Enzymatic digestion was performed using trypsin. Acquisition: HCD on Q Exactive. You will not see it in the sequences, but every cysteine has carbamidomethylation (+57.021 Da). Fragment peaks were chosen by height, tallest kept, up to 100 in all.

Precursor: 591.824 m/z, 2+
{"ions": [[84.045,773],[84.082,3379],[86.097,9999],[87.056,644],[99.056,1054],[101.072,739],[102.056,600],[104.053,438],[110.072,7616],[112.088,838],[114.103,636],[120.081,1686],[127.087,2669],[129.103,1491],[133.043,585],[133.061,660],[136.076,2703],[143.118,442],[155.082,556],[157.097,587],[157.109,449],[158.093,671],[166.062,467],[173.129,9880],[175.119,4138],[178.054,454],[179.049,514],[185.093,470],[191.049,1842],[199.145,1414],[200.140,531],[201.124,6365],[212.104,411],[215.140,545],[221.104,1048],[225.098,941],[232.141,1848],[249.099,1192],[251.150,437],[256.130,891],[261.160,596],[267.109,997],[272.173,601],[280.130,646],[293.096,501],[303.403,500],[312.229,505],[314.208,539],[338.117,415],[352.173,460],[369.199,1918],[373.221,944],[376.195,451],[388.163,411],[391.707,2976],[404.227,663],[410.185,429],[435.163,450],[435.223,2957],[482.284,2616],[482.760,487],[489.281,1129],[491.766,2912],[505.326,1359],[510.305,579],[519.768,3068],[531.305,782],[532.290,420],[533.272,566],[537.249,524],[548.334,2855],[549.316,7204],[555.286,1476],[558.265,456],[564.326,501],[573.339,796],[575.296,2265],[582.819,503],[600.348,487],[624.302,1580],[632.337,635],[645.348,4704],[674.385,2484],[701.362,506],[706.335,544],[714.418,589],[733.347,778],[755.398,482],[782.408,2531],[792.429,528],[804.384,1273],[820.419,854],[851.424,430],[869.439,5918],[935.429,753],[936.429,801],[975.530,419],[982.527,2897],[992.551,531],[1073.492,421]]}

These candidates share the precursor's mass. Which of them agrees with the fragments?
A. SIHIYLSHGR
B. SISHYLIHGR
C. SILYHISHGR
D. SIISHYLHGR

The peptide is SIISHYLHGR (D).

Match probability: 99%
Fragment ions:
86.097 imm. L/I
110.072 imm. H
112.088 imm. R-NH3
136.076 imm. Y
157.109 y1-H2O
158.093 y1-NH3
173.129 a2
175.119 y1
201.124 b2
225.098 int SH
232.141 y2
251.150 int LH
314.208 b3
352.173 y3-NH3
369.199 y3
388.163 int SHY
391.707 y6²⁺
435.223 y7²⁺
482.284 y4
482.760 y8-H2O²⁺
491.766 y8²⁺
582.819 precursor-H2O²⁺
645.348 y5
701.362 b6
782.408 y6
851.424 y7-H2O
869.439 y7
982.527 y8
Probable co-eluting peptide: EHDAFVHMGDVEGATR (3+, m/z 590.94): b2 267.109, y4 404.227, y5 533.272, y6 632.337, y8 804.384, y9 935.429